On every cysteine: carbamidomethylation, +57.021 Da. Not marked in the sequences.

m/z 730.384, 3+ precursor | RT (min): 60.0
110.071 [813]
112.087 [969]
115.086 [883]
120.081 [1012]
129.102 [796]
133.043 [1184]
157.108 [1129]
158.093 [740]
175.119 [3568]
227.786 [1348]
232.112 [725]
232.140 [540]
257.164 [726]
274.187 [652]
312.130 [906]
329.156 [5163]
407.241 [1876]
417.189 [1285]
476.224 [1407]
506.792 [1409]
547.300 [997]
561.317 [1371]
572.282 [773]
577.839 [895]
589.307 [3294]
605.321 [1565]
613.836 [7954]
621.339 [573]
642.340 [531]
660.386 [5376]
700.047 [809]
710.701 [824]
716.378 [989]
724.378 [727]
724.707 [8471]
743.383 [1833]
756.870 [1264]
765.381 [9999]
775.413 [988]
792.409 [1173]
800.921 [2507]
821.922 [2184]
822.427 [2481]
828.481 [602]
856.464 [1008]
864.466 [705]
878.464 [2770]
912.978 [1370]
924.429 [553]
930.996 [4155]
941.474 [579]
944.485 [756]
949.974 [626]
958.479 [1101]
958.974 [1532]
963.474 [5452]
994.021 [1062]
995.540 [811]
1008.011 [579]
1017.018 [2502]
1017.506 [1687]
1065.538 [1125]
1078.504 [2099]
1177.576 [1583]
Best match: RGDFIPGLRVDGMDILCVR
How sure: very high, 99%
Monoisotopic mass: 2188.1245 Da
Cleavages seen: 16 of 18
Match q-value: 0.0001
Protein: Pyruvate dehydrogenase E1 component subunit alpha, somatic form, mitochondrial (Pdha1, P35486)
Taxon: Mus musculus
Neutral mass: 2188.130 Da
Order taken from the database: G2-D3, P6-G7
Peak labels:
110.071 [813] none
112.087 [969] imm. R-NH3
115.086 [883] none
120.081 [1012] imm. F
129.102 [796] none
133.043 [1184] imm. C(cam)
157.108 [1129] y1-H2O
158.093 [740] y1-NH3
175.119 [3568] y1
227.786 [1348] none
232.112 [725] none
232.140 [540] none
257.164 [726] y2-NH3
274.187 [652] y2
312.130 [906] b3-NH3
329.156 [5163] b3
407.241 [1876] none
417.189 [1285] y3-NH3
476.224 [1407] b4
506.792 [1409] b9++
547.300 [997] y4
561.317 [1371] a5
572.282 [773] b5-NH3
577.839 [895] none
589.307 [3294] b5
605.321 [1565] b11-NH3++
613.836 [7954] b11++
621.339 [573] none
642.340 [531] b12++
660.386 [5376] y5
700.047 [809] none
710.701 [824] none
716.378 [989] none
724.378 [727] parent-H2O+++
724.707 [8471] parent-NH3+++
743.383 [1833] b7
756.870 [1264] b14-NH3++
765.381 [9999] b14++
775.413 [988] y6
792.409 [1173] y14-NH3++
800.921 [2507] y14++
821.922 [2184] b15++
822.427 [2481] b15++ iso1
828.481 [602] none
856.464 [1008] b8
864.466 [705] none
878.464 [2770] b16++
912.978 [1370] none
924.429 [553] none
930.996 [4155] y16++
941.474 [579] none
944.485 [756] none
949.974 [626] b17-NH3++
958.479 [1101] b17++
958.974 [1532] b17++ iso1
963.474 [5452] y8
994.021 [1062] none
995.540 [811] b9-NH3
1008.011 [579] b18++
1017.018 [2502] y18++
1017.506 [1687] none
1065.538 [1125] none
1078.504 [2099] y9
1177.576 [1583] y10

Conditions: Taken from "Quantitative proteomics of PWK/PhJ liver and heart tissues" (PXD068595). Biological source: Mus musculus. Tissue powder lysed in guanidine hydrochloride, reduced, alkylated, trypsin digested, SPE desalted; nanoLC on 50 cm C18 column, Orbitrap Exploris 480, BoxCar DDA acquisition for individual samples; high-pH fractionated pooled library acquired by DDA. Sample conditions: strain: PWK/PhJ; material: heart. Cleavage enzyme: trypsin. Spectra were acquired by HCD fragmentation; the instrument was Orbitrap Exploris 480.